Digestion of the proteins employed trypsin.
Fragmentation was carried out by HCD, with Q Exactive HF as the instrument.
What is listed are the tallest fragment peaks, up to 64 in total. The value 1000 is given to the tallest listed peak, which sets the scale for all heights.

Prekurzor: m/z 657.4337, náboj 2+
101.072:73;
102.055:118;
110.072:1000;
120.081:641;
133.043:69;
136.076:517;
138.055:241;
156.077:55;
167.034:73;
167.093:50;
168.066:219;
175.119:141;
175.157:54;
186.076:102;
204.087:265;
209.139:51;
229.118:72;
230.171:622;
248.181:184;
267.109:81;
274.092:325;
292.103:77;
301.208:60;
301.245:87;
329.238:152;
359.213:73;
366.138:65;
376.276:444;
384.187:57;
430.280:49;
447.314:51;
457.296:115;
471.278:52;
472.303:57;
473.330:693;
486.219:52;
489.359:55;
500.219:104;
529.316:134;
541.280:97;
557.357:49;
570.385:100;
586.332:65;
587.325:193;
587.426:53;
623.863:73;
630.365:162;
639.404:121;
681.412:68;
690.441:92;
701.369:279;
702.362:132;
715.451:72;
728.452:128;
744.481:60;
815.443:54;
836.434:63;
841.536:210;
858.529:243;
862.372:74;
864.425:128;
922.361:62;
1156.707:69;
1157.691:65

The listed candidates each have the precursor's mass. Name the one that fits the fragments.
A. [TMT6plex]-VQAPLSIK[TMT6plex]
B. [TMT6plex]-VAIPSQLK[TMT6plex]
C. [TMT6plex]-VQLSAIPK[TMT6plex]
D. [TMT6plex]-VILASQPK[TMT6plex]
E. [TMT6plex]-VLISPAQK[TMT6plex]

Candidate C: [TMT6plex]-VQLSAIPK[TMT6plex]. Tally of matched b and y ions: 4 for A, 3 for B, 8 for C, 4 for D and 2 for E.

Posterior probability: 0.99
Fragment annotation:
101.072	immonium Q
230.171	tag ion
301.245	a1
329.238	b1
376.276	y1
457.296	b2
473.330	y2
570.385	b3
639.404	b4-H2O
728.452	b5
744.481	y5
841.536	b6